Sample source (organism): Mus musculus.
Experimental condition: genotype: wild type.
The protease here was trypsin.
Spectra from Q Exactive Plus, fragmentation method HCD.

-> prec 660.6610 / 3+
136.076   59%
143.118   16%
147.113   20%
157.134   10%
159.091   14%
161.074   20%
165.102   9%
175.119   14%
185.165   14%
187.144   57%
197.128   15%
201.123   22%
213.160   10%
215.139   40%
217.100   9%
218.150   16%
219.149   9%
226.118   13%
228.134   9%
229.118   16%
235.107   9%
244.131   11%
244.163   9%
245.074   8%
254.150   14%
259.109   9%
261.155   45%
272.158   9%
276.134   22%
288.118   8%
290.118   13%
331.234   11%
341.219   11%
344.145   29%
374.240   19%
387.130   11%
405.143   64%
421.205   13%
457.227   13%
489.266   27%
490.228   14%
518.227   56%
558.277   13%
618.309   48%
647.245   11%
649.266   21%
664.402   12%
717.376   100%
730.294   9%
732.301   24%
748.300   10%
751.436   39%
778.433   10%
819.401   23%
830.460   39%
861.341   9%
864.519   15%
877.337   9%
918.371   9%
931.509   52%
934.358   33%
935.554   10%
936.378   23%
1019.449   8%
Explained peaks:
mz,ion
717.376,y6
405.143,b3
187.144,IT-28 internal
518.227,b4
931.509,y8
618.309,y5
261.155,y2
215.139,IT internal
830.460,y7
344.145,VED internal
489.266,y4
732.301,b6-18
936.378,b8
201.123,DI-28 internal
649.266,b5
147.113,y1
161.074,a1
374.240,y3
229.118,DI internal
197.128,IT-18 internal
185.165,IV-28 internal
254.150,GIT-18 internal
457.227,IVED internal
290.118,b2
387.130,b3-18
244.131,y2-17
213.160,IV internal
918.371,b8-18
228.134,IN internal
861.341,b7-18
272.158,GIT internal
288.118,TEG internal
Top candidate: (+57.02)-MTDIMTEGITIVEDINK, 65%; else M(+57.02)TDIMTEGITIVEDINK, 5%
Neutral mass: 1978.961 Da